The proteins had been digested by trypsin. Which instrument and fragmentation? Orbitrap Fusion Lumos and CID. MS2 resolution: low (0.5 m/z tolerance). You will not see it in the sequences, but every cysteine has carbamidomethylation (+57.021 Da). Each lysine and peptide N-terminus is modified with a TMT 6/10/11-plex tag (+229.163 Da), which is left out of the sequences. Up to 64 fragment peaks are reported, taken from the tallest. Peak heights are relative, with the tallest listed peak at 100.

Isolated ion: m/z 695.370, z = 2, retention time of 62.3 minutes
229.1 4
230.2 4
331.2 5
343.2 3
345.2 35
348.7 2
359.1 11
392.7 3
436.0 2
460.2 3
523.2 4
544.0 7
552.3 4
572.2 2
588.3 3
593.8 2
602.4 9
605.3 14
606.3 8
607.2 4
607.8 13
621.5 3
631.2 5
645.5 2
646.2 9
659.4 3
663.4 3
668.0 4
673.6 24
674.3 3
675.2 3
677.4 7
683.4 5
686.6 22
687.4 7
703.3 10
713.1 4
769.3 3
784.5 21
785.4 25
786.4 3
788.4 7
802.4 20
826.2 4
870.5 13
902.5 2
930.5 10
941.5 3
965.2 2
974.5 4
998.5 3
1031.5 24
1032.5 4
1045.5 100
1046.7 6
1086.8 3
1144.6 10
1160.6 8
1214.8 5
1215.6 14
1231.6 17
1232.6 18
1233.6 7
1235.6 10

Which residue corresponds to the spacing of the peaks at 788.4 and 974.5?
The gap comes to 186.1. The residue that fits is tryptophan (W), residue mass 186.1.

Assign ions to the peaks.
y3 (345.2) | y4 (460.2) | y5 (588.3) | y7 (788.4) | y8 (974.5) | y9 (1031.5) | b1 (359.1) | b3 (602.4) | b4 (703.3) | b5 (802.4) | b6 (930.5) | b7 (1045.5) | b8 (1144.6) | b9 (1215.6) | y2-NH3 (229.1) | b5-H2O (784.5) | b5-NH3 (785.4) | a1 (331.2) | a6 (902.5) | precursor-H2O^2+ (686.6) | b5-NH3 13C (786.4) | y9 13C (1032.5) | b7 13C (1046.7)

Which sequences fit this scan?
EGWTVQDVAR [secure]